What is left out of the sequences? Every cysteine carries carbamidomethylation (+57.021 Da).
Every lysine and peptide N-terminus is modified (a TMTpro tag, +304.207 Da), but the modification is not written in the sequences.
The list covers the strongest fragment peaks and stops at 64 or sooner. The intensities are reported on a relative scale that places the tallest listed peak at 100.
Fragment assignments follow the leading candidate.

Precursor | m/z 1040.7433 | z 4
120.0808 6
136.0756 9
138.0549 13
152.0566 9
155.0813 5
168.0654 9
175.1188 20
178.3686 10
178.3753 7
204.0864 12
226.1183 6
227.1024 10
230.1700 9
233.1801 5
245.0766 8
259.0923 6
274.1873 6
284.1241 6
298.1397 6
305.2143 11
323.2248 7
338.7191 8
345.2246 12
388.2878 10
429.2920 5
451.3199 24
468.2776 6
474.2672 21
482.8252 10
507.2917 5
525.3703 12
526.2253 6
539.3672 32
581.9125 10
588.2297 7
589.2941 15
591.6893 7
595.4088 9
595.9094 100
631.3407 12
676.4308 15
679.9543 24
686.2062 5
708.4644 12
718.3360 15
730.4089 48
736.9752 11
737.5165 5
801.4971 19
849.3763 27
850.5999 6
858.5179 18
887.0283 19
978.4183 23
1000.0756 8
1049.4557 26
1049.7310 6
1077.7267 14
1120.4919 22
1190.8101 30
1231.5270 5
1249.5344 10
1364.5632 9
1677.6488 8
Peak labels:
175.12: y1+
274.19: y2+
345.22: y3+
474.27: y4+
589.29: y5+
718.34: y6+
849.38: y7+
978.42: y8+
1049.46: y9+
1120.49: y10+
1249.53: y11+
1364.56: y12+
737.52: b1+
850.60: b2+
482.83: b4++
1077.73: b5+
539.37: b5++
1190.81: b6+
595.91: b6++
679.95: b8++
708.46: b9++
736.98: b10++
801.50: b11++
858.52: b12++
887.03: b13++
1000.08: b15++
1231.53: y11-H2O+
1677.65: y15-H3PO4+
1049.73: a5+
155.08: internal GP
226.12: internal PAG
227.10: internal PE
245.08: internal DE
284.12: internal GPE
298.14: internal PEA
526.23: internal PAGGEN
305.21: intact tag
Suggested sequence: KLGGLLPAGGENGPEATDVS[+79.9663]DEDEAAEMEDEAVR
Certainty: 90%
Next best: KLGGLLPAGGENGPEAT[+79.9663]DVSDEDEAAEMEDEAVR (confidence 10%)
Too few site-determining ions to place the modification firmly.
Formula: C158[13C]14H278N41[15N]4O69PS
Monoisotopic mass: 4158.9437 Da
Mass error: +0.1 ppm
Share of listed intensity explained: 67%
Cleavages seen: 24 of 33
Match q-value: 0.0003
Protein match: 1-phosphatidylinositol 4,5-bisphosphate phosphodiesterase delta-1 (Plcd1, Q8R3B1)
Residues: 441-474
Taxon: Mus musculus
Measured neutral mass: 4158.944 Da

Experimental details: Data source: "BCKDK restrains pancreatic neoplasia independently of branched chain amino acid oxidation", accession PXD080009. organism=Mus musculus. Conditions of this sample: material: pancreas tissue; extract: phosphopeptide enrichment (Fe-NTA). The enzyme used for digestion was trypsin. The spectra come from Orbitrap Fusion Lumos, and fragmentation was by HCD.